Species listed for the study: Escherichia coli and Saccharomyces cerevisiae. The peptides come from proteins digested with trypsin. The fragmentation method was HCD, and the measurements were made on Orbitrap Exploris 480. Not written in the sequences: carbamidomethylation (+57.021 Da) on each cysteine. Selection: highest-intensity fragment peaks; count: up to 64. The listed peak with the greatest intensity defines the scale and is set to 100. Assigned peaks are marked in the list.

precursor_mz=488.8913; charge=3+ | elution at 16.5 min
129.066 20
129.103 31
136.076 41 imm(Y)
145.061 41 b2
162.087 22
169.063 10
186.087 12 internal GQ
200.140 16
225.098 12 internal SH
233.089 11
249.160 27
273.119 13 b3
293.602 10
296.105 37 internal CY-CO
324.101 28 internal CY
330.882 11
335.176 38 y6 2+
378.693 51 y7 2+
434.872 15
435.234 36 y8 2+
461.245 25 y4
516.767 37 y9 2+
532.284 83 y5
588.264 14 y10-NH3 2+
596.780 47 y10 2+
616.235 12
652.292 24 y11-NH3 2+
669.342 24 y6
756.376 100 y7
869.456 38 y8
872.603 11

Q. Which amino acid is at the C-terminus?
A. Residue: arginine (R).

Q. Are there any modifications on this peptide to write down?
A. No, none.

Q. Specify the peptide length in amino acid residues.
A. 13 residues long.

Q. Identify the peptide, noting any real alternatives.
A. SGQCYISHAQTGR
Probability correct: 99%

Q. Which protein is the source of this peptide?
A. 23S rRNA 5-hydroxycytidine C2501 synthase (rlhA, P76104, Escherichia coli), residues 173 to 185.

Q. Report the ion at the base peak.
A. Ion y7 is the peak at m/z 756.376: the last 7 residues (SHAQTGR), charge 1+.